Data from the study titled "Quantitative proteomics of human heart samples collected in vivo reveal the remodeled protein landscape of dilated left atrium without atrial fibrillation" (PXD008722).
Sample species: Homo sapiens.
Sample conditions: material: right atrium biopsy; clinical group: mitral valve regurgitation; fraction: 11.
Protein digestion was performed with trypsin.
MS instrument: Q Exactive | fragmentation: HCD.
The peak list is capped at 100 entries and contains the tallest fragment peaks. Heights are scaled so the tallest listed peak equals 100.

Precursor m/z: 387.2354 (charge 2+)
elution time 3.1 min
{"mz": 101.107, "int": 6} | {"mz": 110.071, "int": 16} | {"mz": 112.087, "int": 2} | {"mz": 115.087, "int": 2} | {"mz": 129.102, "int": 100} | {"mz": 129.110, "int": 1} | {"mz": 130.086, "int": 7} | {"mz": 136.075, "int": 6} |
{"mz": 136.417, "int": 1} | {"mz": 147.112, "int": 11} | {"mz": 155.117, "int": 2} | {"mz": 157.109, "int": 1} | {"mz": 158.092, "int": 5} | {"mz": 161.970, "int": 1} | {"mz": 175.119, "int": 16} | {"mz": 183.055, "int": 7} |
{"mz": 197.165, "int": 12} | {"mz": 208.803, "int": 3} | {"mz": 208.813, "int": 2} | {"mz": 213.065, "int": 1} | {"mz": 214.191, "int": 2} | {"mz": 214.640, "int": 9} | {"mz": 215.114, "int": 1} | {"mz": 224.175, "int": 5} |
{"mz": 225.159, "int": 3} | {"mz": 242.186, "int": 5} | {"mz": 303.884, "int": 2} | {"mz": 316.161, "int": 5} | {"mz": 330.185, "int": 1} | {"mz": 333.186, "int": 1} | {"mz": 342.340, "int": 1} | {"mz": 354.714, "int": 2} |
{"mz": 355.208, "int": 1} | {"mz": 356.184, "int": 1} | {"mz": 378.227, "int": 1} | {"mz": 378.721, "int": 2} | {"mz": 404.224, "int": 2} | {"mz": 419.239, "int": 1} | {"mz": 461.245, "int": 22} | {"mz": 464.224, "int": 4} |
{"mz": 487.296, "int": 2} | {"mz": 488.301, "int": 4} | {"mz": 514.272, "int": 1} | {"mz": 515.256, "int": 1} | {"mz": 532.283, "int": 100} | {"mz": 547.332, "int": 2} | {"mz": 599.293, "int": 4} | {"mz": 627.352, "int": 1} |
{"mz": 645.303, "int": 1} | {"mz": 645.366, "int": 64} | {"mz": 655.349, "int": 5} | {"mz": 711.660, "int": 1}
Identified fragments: a1 (101.107), imm R-NH3 (112.087), y1-H2O (157.109), y1-NH3 (158.092), y1 (175.119), a2 (214.191), y2-NH3 (215.114), b2-H2O (224.175), b2-NH3 (225.159), b2 (242.186), y3-NH3 (316.161), y3 (333.186), prec-H2O²⁺ (378.227), prec-NH3²⁺ (378.721), y4 (404.224), y5 (461.245), y6-H2O (514.272), y6-NH3 (515.256), y6 (532.283), y7-H2O (627.352), y7 (645.366)
Proposed peptide: KLAGATGR [almost certain]
Modified residues: none; Elemental formula: C32H60N12O10; Calculated mass: 772.4555 Da; Share of listed intensity explained: 54%; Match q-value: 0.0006; Protein: Peroxisomal 2,4-dienoyl-CoA reductase [(3E)-enoyl-CoA-producing] (DECR2, Q9NUI1); Location: 71-78; Measured neutral mass: 772.456 Da